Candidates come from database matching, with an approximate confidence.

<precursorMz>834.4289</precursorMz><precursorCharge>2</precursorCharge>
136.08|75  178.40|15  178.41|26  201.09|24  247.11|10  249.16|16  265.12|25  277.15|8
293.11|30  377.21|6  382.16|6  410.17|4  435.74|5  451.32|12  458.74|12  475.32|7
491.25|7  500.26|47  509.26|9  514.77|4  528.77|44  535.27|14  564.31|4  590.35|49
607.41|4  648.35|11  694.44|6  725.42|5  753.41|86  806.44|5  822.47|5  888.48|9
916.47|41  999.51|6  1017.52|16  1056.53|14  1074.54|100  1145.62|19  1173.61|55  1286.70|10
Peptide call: (tmtpro)-GLDYYTGVIYEA
Certainty: confident
PTMs: a TMTpro tag on the N-terminus
Matched intensity: 72%
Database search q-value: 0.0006
Termini: one end was not made by the enzyme
Fragment assignments:
- immonium Y, 136.08
- y2-H2O, 201.09
- int. YT-H2O, 247.11
- int. IY-CO, 249.16
- int. YT, 265.12
- int. IY, 277.15
- int. YE, 293.11
- y3, 382.16
- b2, 475.32
- b3, 590.35
- a4, 725.42
- b4, 753.41
- a5, 888.48
- b5, 916.47
- b6-H2O, 999.51
- b6, 1017.52
- b7-H2O, 1056.53
- b7, 1074.54
- a8, 1145.62
- b8, 1173.61
- b9, 1286.70

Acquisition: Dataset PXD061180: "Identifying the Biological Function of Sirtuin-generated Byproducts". Species: Homo sapiens. The sample: strain: HCT116; material: cell lysate; extract: soluble fraction after 48-58 °C heat gradient; multiplexed treatments: water control, O-acetyl-ADP-ribose, ADP-ribose, nicotinamide, NAD, AMP (1 mM each). Peptides were generated by digestion with trypsin. Instrument and fragmentation method: Orbitrap Fusion Lumos, HCD.